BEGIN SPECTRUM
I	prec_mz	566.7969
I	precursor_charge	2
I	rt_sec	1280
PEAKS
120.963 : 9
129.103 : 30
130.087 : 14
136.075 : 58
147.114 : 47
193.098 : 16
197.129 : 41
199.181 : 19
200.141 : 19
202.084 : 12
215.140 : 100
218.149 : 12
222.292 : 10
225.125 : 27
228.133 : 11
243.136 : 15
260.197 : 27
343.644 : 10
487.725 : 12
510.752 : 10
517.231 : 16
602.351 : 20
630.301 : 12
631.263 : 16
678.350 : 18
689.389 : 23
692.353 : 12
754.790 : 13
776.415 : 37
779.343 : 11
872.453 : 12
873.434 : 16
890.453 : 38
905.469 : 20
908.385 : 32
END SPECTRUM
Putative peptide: ELNSSDNIIK, probability 99%
Formula: C47H81N13O19 | Monoisotopic mass: 1131.5772 Da | Precursor error: +1.8 ppm | Explained intensity: 56% | Measured neutral mass: 1131.579 Da | Order taken from the database: E1-L2, D6-I8
Assigned peaks: 215.140 a2+; 147.114 y1+; 890.453 y8+; 776.415 y7+; 129.103 y1-H2O+; 260.197 y2+; 225.125 b2-H2O+; 689.389 y6+; 602.351 y5+; 200.141 int LN-CO; 873.434 y8-NH3+; 243.136 b2+; 130.087 y1-NH3+; 202.084 int NS; 872.453 y8-H2O+; 228.133 int LN

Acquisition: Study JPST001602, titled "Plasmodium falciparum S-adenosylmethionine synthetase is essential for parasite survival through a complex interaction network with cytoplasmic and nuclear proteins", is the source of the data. Sample details: organism: Plasmodium falciparum; strain: NF54; extract: streptavidin pull-down of biotinylated proteins; method: nanoLC-MS/MS Orbitrap Exploris 480 DDA positive mode. Proteins were subjected to digestion with trypsin. Fragmentation used: HCD.